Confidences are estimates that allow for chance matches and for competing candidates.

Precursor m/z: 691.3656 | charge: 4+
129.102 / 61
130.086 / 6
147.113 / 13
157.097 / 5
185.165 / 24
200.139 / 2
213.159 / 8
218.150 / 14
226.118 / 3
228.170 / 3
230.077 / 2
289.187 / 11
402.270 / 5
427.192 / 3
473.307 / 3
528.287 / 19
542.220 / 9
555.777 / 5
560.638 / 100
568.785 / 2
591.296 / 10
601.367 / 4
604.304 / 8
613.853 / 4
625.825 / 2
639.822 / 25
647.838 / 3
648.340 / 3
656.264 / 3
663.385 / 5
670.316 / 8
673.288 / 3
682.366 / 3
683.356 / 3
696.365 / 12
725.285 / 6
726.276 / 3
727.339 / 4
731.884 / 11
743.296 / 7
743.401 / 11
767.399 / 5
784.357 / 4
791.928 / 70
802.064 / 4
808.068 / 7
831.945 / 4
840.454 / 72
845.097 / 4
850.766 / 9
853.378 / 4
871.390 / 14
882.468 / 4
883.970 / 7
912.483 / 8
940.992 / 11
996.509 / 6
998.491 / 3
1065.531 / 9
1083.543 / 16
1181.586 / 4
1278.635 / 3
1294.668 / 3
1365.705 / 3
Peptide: LVKPGASNN[Deamidated]GGSPPC[Carbamidomethyl]VVRGGAGGAGAALAAK
Certainty: 85%
Alternatives: LVKPGASN[Deamidated]NGGSPPC[Carbamidomethyl]VVRGGAGGAGAALAAK (confidence 10%)
Molecular formula: C116H196N38O38S | Monoisotopic mass: 2761.4293 Da | Share of listed intensity explained: 75% | Bonds covered: 16 of 30 | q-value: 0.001 | Measured neutral mass: 2761.433 Da | Residues whose order the peaks leave open: L1-V2, P4-N9, V17-A24, G25-A26
Fragment ions under the best match:
129.102 → y1-H2O
130.086 → y1-NH3
147.113 → y1
185.165 → a2
200.139 → y2-H2O
213.159 → b2
218.150 → y2
226.118 → int PGA
228.170 → int VK
230.077 → int NN[Deamidated]
289.187 → y3
402.270 → y4
427.192 → int PGASN
473.307 → y5
528.287 → y18^3
542.220 → int PGASNN[Deamidated]
560.638 → y19^3
601.367 → y7
613.853 → y15^2
663.385 → y16^2
743.401 → y17^2
791.928 → y18^2
808.068 → y28^3
831.945 → y19-NH3^2
840.454 → y19^2
850.766 → y29^3
882.468 → b9
883.970 → y20^2
912.483 → y21^2
940.992 → y22^2
996.509 → b11
1065.531 → b12-H2O
1083.543 → b12

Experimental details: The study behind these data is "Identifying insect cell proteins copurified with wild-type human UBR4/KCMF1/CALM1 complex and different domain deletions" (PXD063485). The sample originates from Trichoplusia ni. Sample conditions: strain: High Five cells; material: purified recombinant human UBR4/KCMF1/CALM1 complex with copurified insect proteins; extract: HisTrap affinity and size-exclusion purification. Peptides were generated by digestion with trypsin. Spectra from Orbitrap Exploris 480, fragmentation method HCD.